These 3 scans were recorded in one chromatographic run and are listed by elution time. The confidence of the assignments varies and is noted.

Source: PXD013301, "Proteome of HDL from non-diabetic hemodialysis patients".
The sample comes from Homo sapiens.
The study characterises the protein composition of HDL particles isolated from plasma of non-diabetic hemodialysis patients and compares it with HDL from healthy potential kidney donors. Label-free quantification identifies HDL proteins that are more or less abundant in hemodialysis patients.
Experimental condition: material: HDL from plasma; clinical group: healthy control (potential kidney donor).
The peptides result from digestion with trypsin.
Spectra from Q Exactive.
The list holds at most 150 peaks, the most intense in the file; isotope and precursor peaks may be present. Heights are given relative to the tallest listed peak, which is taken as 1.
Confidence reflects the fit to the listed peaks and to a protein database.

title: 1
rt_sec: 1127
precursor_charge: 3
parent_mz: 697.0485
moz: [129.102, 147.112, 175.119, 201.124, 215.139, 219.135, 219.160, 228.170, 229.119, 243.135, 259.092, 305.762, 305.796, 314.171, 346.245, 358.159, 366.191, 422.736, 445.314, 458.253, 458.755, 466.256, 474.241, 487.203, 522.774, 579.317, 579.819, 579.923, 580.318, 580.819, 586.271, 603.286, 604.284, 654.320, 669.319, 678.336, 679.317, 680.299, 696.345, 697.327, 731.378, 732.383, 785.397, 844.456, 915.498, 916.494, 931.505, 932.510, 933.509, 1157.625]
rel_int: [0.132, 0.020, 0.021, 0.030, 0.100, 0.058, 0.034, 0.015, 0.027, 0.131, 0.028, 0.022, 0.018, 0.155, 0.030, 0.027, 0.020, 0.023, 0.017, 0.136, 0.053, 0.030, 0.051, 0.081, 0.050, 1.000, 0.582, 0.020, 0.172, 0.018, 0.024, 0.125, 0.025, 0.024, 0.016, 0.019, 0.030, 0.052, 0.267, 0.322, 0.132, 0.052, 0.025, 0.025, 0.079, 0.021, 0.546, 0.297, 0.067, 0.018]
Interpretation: unknown
Neutral mass: 2088.124 Da

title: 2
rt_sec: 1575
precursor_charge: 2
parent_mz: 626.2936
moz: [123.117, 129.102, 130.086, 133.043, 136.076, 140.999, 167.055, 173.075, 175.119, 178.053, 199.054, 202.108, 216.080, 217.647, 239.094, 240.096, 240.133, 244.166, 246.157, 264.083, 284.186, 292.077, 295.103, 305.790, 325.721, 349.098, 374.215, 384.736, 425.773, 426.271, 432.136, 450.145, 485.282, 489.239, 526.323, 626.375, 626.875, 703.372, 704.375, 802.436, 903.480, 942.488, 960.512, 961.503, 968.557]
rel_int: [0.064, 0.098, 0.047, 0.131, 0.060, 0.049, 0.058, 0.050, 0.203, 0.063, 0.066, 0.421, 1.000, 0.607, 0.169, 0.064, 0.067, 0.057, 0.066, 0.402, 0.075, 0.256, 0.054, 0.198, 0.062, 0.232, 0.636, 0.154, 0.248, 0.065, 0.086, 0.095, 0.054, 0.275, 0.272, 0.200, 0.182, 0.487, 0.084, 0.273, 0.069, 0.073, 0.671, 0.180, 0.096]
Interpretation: C[+57.0215]MGTVTLN[+0.9840]QAR
Posterior probability: 95%
Share of listed intensity explained: 46%; Protein's organism: Homo sapiens; Neutral mass: 1250.573 Da
Explained peaks: [(133.043, "a1"), (175.119, "y1"), (246.157, "y2"), (264.083, "a2"), (292.077, "b2"), (349.098, "b3"), (374.215, "y3"), (432.136, "b4-H2O"), (450.145, "b4"), (489.239, "y4"), (703.372, "y6"), (704.375, "y6 iso1"), (802.436, "y7"), (903.480, "y8"), (942.488, "y9-H2O"), (960.512, "y9")]

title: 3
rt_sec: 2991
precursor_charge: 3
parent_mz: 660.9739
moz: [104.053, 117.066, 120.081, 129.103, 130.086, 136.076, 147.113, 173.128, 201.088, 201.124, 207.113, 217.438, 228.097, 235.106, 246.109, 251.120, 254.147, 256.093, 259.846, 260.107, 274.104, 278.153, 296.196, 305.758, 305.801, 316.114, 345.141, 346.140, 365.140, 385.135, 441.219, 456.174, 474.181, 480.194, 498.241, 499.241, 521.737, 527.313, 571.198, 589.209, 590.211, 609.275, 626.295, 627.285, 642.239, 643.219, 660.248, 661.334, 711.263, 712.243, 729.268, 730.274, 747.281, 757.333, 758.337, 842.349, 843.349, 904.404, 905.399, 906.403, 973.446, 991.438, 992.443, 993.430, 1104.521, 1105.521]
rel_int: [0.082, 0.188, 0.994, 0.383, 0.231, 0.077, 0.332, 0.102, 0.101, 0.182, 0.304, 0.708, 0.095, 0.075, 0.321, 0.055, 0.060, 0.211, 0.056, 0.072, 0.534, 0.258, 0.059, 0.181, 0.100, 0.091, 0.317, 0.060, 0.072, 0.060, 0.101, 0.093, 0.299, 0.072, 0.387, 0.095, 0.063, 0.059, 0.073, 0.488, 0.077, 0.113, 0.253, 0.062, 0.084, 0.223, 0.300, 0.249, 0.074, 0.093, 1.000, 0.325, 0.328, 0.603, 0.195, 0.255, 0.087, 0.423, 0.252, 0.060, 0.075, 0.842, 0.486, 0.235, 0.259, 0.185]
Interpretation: ASEAEDASLLSFMQGYMK via the M+3 peak
Posterior probability: 98%
Share of listed intensity explained: 49%; Protein's organism: Homo sapiens; Neutral mass: 1979.900 Da (M+3 peak)
Explained peaks: [(104.053, "Imm-M"), (120.081, "Imm-F"), (129.103, "y1-H2O"), (130.086, "y1-NH3"), (136.076, "Imm-Y"), (147.113, "y1"), (256.093, "int. DAS-H2O"), (274.104, "int. DAS"), (278.153, "y2"), (316.114, "int. AED"), (441.219, "y3"), (480.194, "int. MQGY"), (498.241, "y4"), (499.241, "y4 iso1"), (609.275, "y5-NH3"), (626.295, "y5"), (757.333, "y6"), (758.337, "y6 iso1"), (904.404, "y7"), (905.399, "y7 iso1"), (906.403, "y7 iso2"), (991.438, "y8"), (992.443, "y8 iso1"), (1104.521, "y9"), (1105.521, "y9 iso1")]